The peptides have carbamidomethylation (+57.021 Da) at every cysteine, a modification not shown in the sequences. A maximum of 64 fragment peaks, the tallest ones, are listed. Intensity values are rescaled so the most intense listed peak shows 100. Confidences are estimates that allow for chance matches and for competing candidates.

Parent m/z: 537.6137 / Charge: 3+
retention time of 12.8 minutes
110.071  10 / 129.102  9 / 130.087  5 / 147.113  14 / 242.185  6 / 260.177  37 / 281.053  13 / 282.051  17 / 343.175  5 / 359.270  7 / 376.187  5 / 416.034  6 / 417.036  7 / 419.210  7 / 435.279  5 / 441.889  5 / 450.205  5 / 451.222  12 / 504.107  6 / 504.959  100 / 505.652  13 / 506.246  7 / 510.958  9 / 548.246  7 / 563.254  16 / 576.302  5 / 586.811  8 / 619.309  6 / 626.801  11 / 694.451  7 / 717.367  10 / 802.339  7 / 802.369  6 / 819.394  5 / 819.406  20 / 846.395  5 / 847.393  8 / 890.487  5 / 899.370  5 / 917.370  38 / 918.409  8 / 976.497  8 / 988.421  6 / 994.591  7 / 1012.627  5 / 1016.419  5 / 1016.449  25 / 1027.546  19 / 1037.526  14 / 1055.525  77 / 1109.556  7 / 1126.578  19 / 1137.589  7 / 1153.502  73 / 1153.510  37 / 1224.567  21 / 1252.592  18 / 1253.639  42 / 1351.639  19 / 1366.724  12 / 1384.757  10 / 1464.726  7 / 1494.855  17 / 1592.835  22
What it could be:
* RRHS(ph)GQDVHVVLK [confident]
Molecular formula: C65H112N25O21P | Mass error: -0.6 ppm | Share of listed intensity explained: 53% | Protein match: NSFL1 cofactor p47 (Nsfl1c, O35987)
Ion assignments:
| m/z | ion |
|---|---|
| 110.07 | immonium H |
| 129.10 | y1-H2O |
| 130.09 | y1-NH3 |
| 147.11 | y1 |
| 242.19 | y2-H2O |
| 359.27 | y3 |
| 504.96 | precursor-H3PO4^3 |
| 576.30 | b5-H3PO4 |
| 694.45 | y6 |
| 802.34 | b6 |
| 819.39 | b7-H3PO4 |
| 899.37 | b7-H2O |
| 917.37 | b7 |
| 1016.45 | b8 |
| 1055.53 | b9-H3PO4 |
| 1153.50 | b9 |
| 1224.57 | a10 |
| 1252.59 | b10 |
| 1253.64 | b11-H3PO4 |
| 1351.64 | b11 |
| 1366.72 | b12-H3PO4 |
| 1464.73 | b12 |

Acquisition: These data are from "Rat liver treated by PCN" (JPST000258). Material from Rattus rattus was analysed. Sample conditions: material: liver. Enzymatic digestion was performed using trypsin. Instrument used: TripleTOF 5600.